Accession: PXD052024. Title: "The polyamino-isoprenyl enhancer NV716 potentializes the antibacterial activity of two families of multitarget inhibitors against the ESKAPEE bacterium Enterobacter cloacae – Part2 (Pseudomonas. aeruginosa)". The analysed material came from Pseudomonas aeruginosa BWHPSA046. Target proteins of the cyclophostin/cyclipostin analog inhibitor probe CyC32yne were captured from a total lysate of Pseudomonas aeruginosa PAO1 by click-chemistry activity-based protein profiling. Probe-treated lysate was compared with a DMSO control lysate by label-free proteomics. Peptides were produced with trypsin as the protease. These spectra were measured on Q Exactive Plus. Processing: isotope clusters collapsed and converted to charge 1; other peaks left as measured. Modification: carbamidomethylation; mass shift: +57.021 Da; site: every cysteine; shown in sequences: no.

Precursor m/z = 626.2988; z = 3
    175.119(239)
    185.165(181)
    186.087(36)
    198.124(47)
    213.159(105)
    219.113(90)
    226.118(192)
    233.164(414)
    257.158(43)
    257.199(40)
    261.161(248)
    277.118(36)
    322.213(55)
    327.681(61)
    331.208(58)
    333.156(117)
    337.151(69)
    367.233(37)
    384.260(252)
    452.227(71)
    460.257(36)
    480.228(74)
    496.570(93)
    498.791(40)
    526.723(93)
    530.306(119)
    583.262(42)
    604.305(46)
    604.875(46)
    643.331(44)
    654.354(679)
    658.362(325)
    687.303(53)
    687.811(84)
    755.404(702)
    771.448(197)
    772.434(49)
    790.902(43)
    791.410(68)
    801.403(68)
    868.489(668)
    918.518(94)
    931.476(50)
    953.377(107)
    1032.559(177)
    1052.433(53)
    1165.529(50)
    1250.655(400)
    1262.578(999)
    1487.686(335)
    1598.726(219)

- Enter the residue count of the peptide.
  15 residues.

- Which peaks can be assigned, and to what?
  175.12,y1 +R
953.38,y7
1052.43,y8 +V
526.72,y8++
1165.53,y9 +L
583.26,y9++
1262.58,y10 +P
1487.69,y12 +PQ
496.57,y12+++
261.16,b2 +LF
687.30,y11-NH3++
1598.73,b13-NH3
233.16,a2
687.81,y11-NH3++ M+1

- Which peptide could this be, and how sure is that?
  LFEPQPLVFHCSCSR
Conf.: near certain
Other candidates: n/a